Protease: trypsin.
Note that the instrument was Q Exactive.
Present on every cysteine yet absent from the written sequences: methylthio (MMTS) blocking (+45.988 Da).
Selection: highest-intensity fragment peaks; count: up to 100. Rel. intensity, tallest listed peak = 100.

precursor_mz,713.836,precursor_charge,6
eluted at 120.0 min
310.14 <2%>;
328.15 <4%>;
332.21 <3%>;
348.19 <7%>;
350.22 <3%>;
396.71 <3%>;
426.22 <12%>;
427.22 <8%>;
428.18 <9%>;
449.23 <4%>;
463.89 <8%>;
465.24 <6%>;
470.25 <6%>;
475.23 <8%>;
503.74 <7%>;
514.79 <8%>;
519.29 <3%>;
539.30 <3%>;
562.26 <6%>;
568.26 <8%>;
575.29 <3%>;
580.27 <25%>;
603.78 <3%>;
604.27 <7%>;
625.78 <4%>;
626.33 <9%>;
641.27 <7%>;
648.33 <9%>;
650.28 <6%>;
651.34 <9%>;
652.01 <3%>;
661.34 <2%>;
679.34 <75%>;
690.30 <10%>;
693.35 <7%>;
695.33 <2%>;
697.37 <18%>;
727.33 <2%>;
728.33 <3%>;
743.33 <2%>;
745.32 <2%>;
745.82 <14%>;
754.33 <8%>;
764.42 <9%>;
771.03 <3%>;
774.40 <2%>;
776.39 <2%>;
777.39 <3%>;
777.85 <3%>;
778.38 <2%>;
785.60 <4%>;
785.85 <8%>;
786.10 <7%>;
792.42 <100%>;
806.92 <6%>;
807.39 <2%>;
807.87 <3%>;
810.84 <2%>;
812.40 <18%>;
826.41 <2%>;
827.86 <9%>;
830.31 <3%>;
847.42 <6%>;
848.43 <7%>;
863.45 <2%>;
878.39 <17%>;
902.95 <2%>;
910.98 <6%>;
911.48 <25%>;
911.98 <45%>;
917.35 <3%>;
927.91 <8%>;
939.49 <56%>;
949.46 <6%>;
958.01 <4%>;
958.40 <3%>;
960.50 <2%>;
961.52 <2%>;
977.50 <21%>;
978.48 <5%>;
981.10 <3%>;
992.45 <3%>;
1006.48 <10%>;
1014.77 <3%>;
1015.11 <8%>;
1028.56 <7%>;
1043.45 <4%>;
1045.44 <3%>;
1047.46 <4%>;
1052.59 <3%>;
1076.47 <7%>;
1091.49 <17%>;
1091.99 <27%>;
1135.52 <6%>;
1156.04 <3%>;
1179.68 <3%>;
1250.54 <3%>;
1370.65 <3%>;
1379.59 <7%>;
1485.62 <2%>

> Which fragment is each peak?
y3 = 426.22; y4 = 539.30; y5 = 626.33; y6 = 697.37; y7 = 812.40; y8 = 949.46; y8++ = 475.23; y9 = 1006.48; y9++ = 503.74; y10 = 1135.52; y10++ = 568.26; y11 = 1250.54; y11++ = 625.78; y12 = 1379.59; y12++ = 690.30; y13++ = 754.33; y14++ = 827.86; y15++ = 878.39; y16++ = 927.91; y17++ = 992.45; y19++ = 1091.49; y26+++ = 981.10; y27+++ = 1014.77; b3 = 350.22; b4 = 465.24; b5 = 580.27; b6 = 679.34; b7 = 792.42; b7++ = 396.71; b8 = 939.49; b8++ = 470.25; y13-H2O++ = 745.32; y13-NH3++ = 745.82; b3-H2O = 332.21; b5-H2O = 562.26; b6-H2O = 661.34; b7-H2O = 774.40; a6 = 651.34; a7 = 764.42; internal PTE-H2O = 310.14; internal PTE = 328.15; internal FIS = 348.19; internal PTEV = 427.22; internal PTND = 428.18; y27+++ M+1 = 1015.11; y19++ M+1 = 1091.99

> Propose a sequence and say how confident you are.
1. HLVDDVLFISPTNDGSEEKPTEVTFQEDEGHDASLHNR - confident

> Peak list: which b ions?
b3, b4, b5, b6, b7 and b8.

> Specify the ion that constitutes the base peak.
You are looking at b7 at m/z 792.42, which corresponds to the first 7 residues (HLVDDVL), charge 1+.